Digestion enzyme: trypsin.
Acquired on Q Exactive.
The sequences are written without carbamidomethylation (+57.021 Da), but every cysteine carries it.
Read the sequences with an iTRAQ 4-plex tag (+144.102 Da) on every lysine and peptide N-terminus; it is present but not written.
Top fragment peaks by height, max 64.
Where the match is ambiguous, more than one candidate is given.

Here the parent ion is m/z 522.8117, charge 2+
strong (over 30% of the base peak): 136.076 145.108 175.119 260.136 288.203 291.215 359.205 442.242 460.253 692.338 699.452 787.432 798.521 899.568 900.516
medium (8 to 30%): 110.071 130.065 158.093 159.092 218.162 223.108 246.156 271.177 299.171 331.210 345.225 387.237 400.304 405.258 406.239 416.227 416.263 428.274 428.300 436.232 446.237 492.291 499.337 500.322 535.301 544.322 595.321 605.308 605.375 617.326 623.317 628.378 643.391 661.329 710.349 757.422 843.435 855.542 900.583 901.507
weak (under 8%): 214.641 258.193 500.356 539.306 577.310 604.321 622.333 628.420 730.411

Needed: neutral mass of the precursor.
1043.609 Da, where the mass equals 2 times (m/z − 1.00728).

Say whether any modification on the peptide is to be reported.
No modification to report.

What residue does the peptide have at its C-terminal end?
Arginine (R).

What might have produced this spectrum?
IGLAEEIR
Reliability: secure

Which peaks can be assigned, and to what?
145.108 is whole tag; 158.093 is y1-NH3; 175.119 is y1; 258.193 is b1; 271.177 is y2-NH3; 288.203 is y2; 400.304 is a3; 428.300 is b3; 499.337 is b4; 617.326 is y5; 628.378 is b5; 730.411 is y6; 757.422 is b6; 787.432 is y7

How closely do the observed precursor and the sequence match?
The error is -0.8 ppm, given a calculated m/z of 522.8121.

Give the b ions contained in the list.
b1, b3, b4, b5 and b6.

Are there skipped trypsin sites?
Missed sites: 0.